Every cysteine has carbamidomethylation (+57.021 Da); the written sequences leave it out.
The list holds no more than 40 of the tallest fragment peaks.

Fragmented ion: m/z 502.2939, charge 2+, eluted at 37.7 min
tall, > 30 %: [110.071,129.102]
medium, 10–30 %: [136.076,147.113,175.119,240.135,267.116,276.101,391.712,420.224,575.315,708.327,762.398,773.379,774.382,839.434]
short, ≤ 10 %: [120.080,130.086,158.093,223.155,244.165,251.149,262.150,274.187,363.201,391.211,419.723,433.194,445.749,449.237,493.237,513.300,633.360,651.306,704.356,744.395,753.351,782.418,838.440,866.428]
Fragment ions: 147.113 [y1 +K]; 449.237 [y4 +NTS]; 633.360 [y6 +AI]; 762.398 [y7 +E]; 445.749 [y8^2+ +K]; 129.102 [y1-H2O]; 130.086 [y1-NH3]; 744.395 [y7-H2O]
Likeliest peptide: LKEAINTSK
Certainty: high
Molecular formula: C43H78N12O15 | Monoisotopic mass: 1002.5710 Da | Mass error: +2.3 ppm | Explained intensity: 34% | Protein's organism: Mus musculus

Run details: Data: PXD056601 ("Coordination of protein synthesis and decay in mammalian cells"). The biological material was derived from Mus musculus. Proteins were subjected to digestion with trypsin. Precursors were fragmented using HCD; instrument: Orbitrap Exploris 480.